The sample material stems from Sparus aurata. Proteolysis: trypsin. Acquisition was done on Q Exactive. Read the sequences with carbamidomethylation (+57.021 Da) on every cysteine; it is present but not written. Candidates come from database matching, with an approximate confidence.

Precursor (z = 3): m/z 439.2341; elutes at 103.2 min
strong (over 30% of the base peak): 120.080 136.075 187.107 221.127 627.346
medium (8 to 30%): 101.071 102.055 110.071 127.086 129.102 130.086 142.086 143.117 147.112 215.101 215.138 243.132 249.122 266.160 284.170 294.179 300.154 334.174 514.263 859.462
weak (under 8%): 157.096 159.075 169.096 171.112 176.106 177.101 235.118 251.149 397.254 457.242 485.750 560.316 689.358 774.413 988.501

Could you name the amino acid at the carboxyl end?
Residue: lysine (K).

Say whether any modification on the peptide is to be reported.
No modification to report.

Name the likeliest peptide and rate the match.
1. DVLEGLEYLHK: confident, 99%

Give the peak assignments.
y1+ (147.112), y2+ (284.170), y3+ (397.254), y4+ (560.316), y5+ (689.358), y7+ (859.462), y8+ (988.501), b2+ (215.101), y1-H2O+ (129.102), y1-NH3+ (130.086), y2-H2O+ (266.160), y8-H2O++ (485.750), a2+ (187.107), internal GL-CO (143.117), internal GL (171.112), internal LE-CO (215.138), internal LE (243.132), internal LH (251.149), internal LEG (300.154), imm E (102.055), imm H (110.071), imm Y (136.075)
Apparently also in the isolation window: TFLGYFK [z=2] - b2+ (249.122), y2+ (294.179), y3+ (457.242), y4+ (514.263), y5+ (627.346), y6+ (774.413)